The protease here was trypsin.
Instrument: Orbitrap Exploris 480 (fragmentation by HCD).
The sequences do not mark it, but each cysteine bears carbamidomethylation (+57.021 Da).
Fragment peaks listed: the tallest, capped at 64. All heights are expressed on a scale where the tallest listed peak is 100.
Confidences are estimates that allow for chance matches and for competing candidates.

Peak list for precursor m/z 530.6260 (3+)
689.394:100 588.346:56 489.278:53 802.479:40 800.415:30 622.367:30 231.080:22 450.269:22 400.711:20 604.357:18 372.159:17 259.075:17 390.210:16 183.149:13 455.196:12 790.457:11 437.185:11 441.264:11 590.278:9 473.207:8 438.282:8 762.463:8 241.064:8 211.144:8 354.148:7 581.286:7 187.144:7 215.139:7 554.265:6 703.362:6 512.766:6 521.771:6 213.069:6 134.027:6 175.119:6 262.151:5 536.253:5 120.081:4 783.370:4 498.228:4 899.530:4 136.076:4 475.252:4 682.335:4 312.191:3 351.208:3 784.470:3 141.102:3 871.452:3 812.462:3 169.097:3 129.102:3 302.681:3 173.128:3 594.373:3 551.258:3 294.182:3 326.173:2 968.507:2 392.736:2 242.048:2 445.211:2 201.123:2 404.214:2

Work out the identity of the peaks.
y1-18: 129.102
b3-18(2+): 175.119
b6-18(2+): 302.681
internal-PLD: 326.173
b7-18(2+): 351.208
y8(2+): 400.711
y4: 404.214
b4: 438.282
y5: 475.252
y6: 590.278
a6: 594.373
b6-18: 604.357
b6: 622.367
y7: 703.362
a8: 762.463
b8: 790.457
y8: 800.415
y9: 871.452
y10: 968.507

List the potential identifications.
  RPLAPSPAPLDAAGEK - 99%

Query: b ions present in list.
b4, b6 and b8.

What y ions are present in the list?
y4, y5, y6, y7, y8, y9 and y10.